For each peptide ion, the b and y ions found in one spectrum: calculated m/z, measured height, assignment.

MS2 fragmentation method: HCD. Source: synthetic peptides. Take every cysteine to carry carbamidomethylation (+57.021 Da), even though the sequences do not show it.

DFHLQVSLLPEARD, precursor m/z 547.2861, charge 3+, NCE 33
[
134.0448;30 "y1"
290.1459;20 "y2"
294.1428;380 "y5^2+"
350.6848;10 "y6^2+"
361.1830;180 "y3"
400.1616;70 "b3"
414.2060;40 "b7^2+"
490.2256;110 "y4"
513.2456;50 "b4"
587.2784;1000 "y5"
641.3042;150 "b5"
700.3624;60 "y6"
740.3726;110 "b6"
813.4465;40 "y7"
827.4046;130 "b7"
900.4785;10 "y8"
940.4887;90 "b8"
1053.5728;30 "b9"
]

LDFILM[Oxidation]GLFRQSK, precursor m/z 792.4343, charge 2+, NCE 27
[
147.1128;250 "y1"
229.1183;125 "b2"
234.1448;125 "y2"
376.1867;875 "b3"
489.2708;375 "b4"
518.3045;250 "y4"
548.3026;250 "y9^2+"
604.8446;250 "y10^2+"
665.3729;250 "y5"
678.3788;1000 "y11^2+"
735.8923;125 "y12^2+"
749.3902;250 "b6"
835.4785;625 "y7"
982.5139;625 "y8"
1095.5979;625 "y9"
]

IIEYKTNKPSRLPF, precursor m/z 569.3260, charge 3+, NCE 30
[
166.0863;60 "y1"
227.1754;160 "b2"
263.1390;80 "y2"
356.2180;30 "b3"
358.7081;90 "y6^2+"
530.3009;30 "y9^2+"
532.3242;20 "y4"
594.3484;100 "y10^2+"
619.3562;20 "y5"
665.8775;20 "b11^2+"
675.8801;230 "y11^2+"
716.4090;340 "y6"
740.4014;1000 "y12^2+"
796.9434;390 "y13^2+"
844.5040;20 "y7"
958.5469;30 "y8"
990.5618;10 "b8"
1059.5946;50 "y9"
]

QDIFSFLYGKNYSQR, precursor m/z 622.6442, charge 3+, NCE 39
[
175.1190;310 "y1"
244.0928;260 "b2"
303.1775;100 "y2"
357.1768;60 "b3"
390.2096;200 "y3"
398.2090;70 "y6^2+"
426.7198;110 "y7^2+"
508.2514;190 "y8^2+"
553.2729;310 "y4"
564.7935;110 "y9^2+"
638.3276;80 "y10^2+"
667.3158;670 "y5"
681.8437;60 "y11^2+"
755.3779;50 "y12^2+"
795.4108;180 "y6"
852.4323;1000 "y7"
1015.4955;820 "y8"
1128.5796;260 "y9"
1275.6481;60 "y10"
1362.6801;70 "y11"
]

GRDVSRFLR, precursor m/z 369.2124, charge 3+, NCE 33
[
175.1190;990 "y1"
214.1299;200 "b2"
218.1394;30 "y3^2+"
288.2030;430 "y2"
296.1899;80 "y4^2+"
329.1568;770 "b3"
336.1828;590 "b6^2+"
339.7059;230 "y5^2+"
389.2401;990 "y6^2+"
409.7170;160 "b7^2+"
428.2252;310 "b4"
435.2714;680 "y3"
446.7536;1000 "y7^2+"
466.2591;90 "b8^2+"
515.2573;160 "b5"
]

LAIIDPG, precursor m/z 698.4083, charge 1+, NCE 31
[
173.0921;460 "y2"
185.1284;290 "b2"
288.1190;280 "y3"
298.2125;1000 "b3"
401.2031;50 "y4"
411.2966;180 "b4"
514.2871;30 "y5"
526.3235;520 "b5"
623.3763;20 "b6"
]

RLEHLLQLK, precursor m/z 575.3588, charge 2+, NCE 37
[
147.1128;640 "y1"
260.1969;450 "y2"
268.6506;300 "b4^2+"
270.1924;30 "b2"
325.1927;710 "b5^2+"
381.7347;470 "b6^2+"
388.2554;100 "y3"
399.2350;210 "b3"
445.7640;680 "b7^2+"
501.3395;110 "y4"
502.3060;50 "b8^2+"
536.2939;1000 "b4"
614.4236;30 "y5"
649.3780;670 "b5"
751.4825;30 "y6"
762.4621;770 "b6"
890.5207;500 "b7"
1003.6047;60 "b8"
]

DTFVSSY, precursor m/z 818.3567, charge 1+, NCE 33
[
182.0812;294 "y1"
217.0819;500 "b2"
269.1132;294 "y2"
356.1452;88 "y3"
364.1503;1000 "b3"
455.2137;29 "y4"
463.2187;206 "b4"
550.2507;88 "b5"
]

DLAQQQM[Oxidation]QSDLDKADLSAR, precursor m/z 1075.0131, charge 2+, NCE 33
[
175.1190;232 "y1"
229.1183;571 "b2"
246.1561;161 "y2"
300.1554;411 "b3"
333.1881;393 "y3"
428.2140;268 "b4"
446.2722;1000 "y4"
556.2725;286 "b5"
561.2991;393 "y5"
632.3362;554 "y6"
684.3311;161 "b6"
733.3512;36 "y13^2+"
760.4312;804 "y7"
797.3805;143 "y14^2+"
831.3665;107 "b7"
861.4098;232 "y15^2+"
875.4581;393 "y8"
925.4391;196 "y16^2+"
952.4387;89 "b17^2+"
960.9576;322 "y17^2+"
988.5422;500 "y9"
1017.4996;161 "y18^2+"
1103.5691;232 "y10"
1190.6012;607 "y11"
1318.6598;286 "y12"
1465.6952;196 "y13"
1593.7537;36 "y14"
]

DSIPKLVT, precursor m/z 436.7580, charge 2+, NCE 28
[
120.0655;230 "y1"
203.0663;140 "b2"
219.1339;20 "y2"
279.1865;70 "y5^2+"
316.1503;20 "b3"
335.7285;40 "y6^2+"
460.3130;30 "y4"
541.2980;20 "b5"
557.3657;1000 "y5"
654.3821;150 "b6"
670.4498;80 "y6"
753.4505;90 "b7"
]

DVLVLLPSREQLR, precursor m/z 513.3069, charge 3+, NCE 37
[
175.1190;280 "y1"
215.1026;470 "b2"
288.2030;40 "y2"
328.1867;170 "b3"
351.2063;20 "y5^2+"
416.2616;90 "y3"
427.2551;20 "b4"
443.2487;320 "y7^2+"
499.7907;290 "y8^2+"
545.3042;40 "y4"
556.3328;990 "y9^2+"
605.8669;780 "y10^2+"
662.4090;1000 "y11^2+"
885.4901;80 "y7"
998.5742;10 "y8"
]

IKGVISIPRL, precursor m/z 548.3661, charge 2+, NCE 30
[
242.1863;200 "b2"
299.2078;30 "b3"
385.2558;70 "y3"
398.2762;90 "b4"
482.8188;10 "b9^2+"
491.8240;590 "y9^2+"
498.3398;30 "y4"
511.3603;50 "b5"
585.3719;270 "y5"
598.3923;10 "b6"
698.4559;400 "y6"
711.4763;10 "b7"
797.5244;80 "y7"
854.5458;1000 "y8"
982.6407;20 "y9"
]